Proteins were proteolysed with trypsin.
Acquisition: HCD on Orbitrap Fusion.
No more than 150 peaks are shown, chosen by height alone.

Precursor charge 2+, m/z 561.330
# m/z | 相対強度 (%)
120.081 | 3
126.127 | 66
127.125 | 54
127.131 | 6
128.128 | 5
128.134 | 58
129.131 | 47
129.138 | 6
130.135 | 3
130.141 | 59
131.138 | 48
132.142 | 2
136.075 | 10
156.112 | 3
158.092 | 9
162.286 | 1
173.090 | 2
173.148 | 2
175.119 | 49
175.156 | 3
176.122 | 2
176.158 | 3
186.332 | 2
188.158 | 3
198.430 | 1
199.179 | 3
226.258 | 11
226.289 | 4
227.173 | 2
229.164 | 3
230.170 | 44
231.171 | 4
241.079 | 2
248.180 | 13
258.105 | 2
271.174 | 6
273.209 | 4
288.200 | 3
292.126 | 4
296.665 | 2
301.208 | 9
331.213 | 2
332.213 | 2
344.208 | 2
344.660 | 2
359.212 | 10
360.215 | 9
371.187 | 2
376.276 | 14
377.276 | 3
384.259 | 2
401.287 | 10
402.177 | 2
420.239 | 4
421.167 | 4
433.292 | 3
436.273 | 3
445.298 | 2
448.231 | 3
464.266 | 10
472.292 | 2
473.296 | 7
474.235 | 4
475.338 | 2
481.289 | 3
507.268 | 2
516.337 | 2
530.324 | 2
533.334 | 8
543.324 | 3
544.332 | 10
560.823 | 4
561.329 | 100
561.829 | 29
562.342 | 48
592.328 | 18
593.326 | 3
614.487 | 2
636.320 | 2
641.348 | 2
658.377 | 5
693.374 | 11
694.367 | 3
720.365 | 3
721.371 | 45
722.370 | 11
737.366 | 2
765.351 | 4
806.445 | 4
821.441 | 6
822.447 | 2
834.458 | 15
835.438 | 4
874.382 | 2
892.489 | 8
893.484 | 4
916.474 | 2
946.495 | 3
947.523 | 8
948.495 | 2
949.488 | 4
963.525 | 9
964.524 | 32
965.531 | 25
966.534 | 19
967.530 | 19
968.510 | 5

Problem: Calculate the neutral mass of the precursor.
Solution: 1120.645 Da, obtained as 2 × (m/z − 1.00728).

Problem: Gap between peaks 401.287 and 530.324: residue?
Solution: The distance between the peaks is 129.037, which fits the residue mass of glutamate (E), 129.043.

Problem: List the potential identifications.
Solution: (+229.16)-AYQELLR - confident

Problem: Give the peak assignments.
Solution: {"126.127": "reporter ion", "127.125": "reporter ion", "127.131": "reporter ion", "128.128": "reporter ion", "128.134": "reporter ion", "129.131": "reporter ion", "129.138": "reporter ion", "130.135": "reporter ion", "130.141": "reporter ion", "131.138": "reporter ion", "132.142": "reporter ion M+1", "136.075": "Y immonium", "158.092": "y1-17", "175.119": "y1", "176.122": "y1 M+1", "230.170": "whole tag", "231.171": "whole tag M+1", "271.174": "y2-17", "273.209": "a1", "288.200": "y2", "301.208": "b1", "384.259": "y3-17", "401.287": "y3", "421.167": "YQE internal", "436.273": "a2", "464.266": "b2", "530.324": "y4", "561.329": "p^2", "561.829": "p^2 M+1", "592.328": "b3", "593.326": "b3 M+1", "641.348": "y5-17", "658.377": "y5", "693.374": "a4", "721.371": "b4", "722.370": "b4 M+1", "821.441": "y6", "822.447": "y6 M+1", "834.458": "b5", "947.523": "b6"}

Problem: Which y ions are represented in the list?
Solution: y1, y2, y3, y4, y5 and y6.

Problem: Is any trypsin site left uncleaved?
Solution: Zero.